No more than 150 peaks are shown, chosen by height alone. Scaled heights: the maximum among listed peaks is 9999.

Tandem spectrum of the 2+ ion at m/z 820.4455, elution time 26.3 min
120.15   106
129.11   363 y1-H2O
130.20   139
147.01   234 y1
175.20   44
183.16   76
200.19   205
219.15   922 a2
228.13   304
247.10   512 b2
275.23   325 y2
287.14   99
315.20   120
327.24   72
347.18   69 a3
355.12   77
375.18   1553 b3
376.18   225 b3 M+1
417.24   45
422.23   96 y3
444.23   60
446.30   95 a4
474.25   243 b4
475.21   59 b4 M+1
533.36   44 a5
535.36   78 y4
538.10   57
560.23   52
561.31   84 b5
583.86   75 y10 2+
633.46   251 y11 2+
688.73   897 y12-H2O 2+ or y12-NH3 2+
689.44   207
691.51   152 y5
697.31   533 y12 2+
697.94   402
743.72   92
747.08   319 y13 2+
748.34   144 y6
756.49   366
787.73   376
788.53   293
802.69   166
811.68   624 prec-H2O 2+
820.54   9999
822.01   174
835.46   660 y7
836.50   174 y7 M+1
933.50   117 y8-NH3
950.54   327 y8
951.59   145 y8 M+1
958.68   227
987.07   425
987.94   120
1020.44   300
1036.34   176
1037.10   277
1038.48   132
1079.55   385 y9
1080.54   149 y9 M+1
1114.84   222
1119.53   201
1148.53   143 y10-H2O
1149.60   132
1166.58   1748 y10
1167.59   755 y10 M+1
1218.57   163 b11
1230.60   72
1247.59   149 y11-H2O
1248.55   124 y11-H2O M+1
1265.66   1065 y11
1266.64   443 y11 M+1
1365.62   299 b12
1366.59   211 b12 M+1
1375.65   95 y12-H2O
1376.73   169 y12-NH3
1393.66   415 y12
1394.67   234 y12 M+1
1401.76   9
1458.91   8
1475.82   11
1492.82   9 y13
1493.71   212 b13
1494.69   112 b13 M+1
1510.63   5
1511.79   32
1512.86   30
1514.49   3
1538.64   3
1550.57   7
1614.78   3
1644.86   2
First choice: FVQVSEDSGRLFKK
Confidence: 99%
Modified residues: none; Elemental formula: C74H118N20O22; Monoisotopic mass: 1638.8730 Da; Precursor mass error: +2.1 ppm; Matched intensity: 50%; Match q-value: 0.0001; Source protein: SLIT-ROBO Rho GTPase-activating protein 2 (Srgap2, Q91Z67); Protein positions: 128-141; Order not shown by the fragments: none

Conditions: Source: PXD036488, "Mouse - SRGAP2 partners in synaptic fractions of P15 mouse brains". The sample was taken from Mus musculus. The sample: strain: Swiss; material: brain synaptic membrane fraction; time: postnatal day 15; extract: co-immunoprecipitation, on-bead tryptic digest. For digestion, trypsin was used. MS/MS on Orbitrap Fusion, fragmentation by HCD. Low-resolution MS/MS; allow 0.5 m/z on fragment masses.